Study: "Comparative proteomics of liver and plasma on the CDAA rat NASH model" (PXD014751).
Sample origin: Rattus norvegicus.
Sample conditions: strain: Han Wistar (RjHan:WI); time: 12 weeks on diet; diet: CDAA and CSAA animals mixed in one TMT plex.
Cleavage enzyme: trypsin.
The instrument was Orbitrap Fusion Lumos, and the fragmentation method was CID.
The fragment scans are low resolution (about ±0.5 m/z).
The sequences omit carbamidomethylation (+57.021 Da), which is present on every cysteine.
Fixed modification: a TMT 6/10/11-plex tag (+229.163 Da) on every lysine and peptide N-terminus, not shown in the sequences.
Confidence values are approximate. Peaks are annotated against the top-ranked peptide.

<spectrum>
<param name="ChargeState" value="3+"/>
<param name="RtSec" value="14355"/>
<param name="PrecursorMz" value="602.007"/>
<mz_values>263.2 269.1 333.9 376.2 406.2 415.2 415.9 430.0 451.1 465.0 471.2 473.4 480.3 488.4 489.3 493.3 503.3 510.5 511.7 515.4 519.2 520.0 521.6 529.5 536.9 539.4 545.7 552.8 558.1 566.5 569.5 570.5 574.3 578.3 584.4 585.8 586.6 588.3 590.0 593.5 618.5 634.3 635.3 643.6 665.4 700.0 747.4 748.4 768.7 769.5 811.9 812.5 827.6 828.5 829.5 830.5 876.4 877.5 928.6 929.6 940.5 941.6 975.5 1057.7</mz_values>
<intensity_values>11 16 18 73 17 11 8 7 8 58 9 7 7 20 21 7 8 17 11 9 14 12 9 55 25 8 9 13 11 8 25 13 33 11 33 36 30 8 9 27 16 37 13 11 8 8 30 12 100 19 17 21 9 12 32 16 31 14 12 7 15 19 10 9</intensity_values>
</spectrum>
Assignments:
- 269.1: y2
- 406.2: y3
- 519.2: y4
- 634.3: y5
- 747.4: y6
- 876.4: y7
- 975.5: y8
- 488.4: y8++
- 618.5: y10++
- 569.5: b3
- 829.5: b5
- 928.6: b6
- 465.0: b6++
- 1057.7: b7
- 529.5: b7++
- 585.8: b8++
- 643.6: b9++
- 700.0: b10++
- 768.7: b11++
- 430.0: y7-H2O++
- 635.3: y5 isotope
- 748.4: y6 isotope
- 830.5: b5 isotope
- 877.5: y7 isotope
- 929.6: b6 isotope
Best candidate: LILPYVELDLHSY [0.99]
Modified residues: only the fixed ones
Neutral mass: 1802.999 Da
Cleavage: one end was not made by the enzyme